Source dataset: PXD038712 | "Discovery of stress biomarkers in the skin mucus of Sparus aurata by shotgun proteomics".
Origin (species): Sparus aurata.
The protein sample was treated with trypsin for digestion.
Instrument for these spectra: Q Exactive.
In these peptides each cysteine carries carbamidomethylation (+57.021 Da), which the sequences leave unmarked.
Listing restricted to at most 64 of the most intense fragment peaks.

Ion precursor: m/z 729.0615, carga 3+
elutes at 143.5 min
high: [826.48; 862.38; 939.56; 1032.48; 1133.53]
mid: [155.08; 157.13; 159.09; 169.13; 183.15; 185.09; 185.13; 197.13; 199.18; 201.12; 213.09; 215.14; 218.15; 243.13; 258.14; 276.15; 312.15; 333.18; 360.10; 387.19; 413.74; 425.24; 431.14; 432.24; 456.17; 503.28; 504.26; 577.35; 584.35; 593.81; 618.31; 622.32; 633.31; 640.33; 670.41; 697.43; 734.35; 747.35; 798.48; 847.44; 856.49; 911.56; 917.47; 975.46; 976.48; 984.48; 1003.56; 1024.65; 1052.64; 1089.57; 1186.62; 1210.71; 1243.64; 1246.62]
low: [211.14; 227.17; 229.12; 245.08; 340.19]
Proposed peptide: RILNSLELLTGLDEDAVDAK (very high, 99%)
Modified residues: none
Elemental formula: C94H161N25O34
Monoisotopic mass: 2184.1638 Da
Precursor error: -0.5 ppm
Explained intensity: 65%
From protein: Periplakin (PPL, A0A671V0I1)
Taxon: Sparus aurata
Measured neutral mass: 2184.163 Da
Order not shown by the fragments: R1-S5, A19-K20
Assignments:
  218.15 y2
  333.18 y3
  432.24 y4
  503.28 y5
  618.31 y6
  747.35 y7
  862.38 y8
  975.46 y9
  1032.48 y10
  1133.53 y11
  1246.62 y12
  584.35 b5
  697.43 b6
  826.48 b7
  413.74 b7²⁺
  939.56 b8
  1052.64 b9
  577.35 b10²⁺
  1210.71 b11
  201.12 y2-NH3
  798.48 a7
  911.56 a8
  1024.65 a9
  197.13 LT-H2O internal
  199.18 IL-CO internal
  215.14 LT internal
  227.17 IL internal
  229.12 LD internal
  243.13 LE internal
  245.08 DE internal
  360.10 DED internal
  387.19 TGLD internal
  431.14 DEDA internal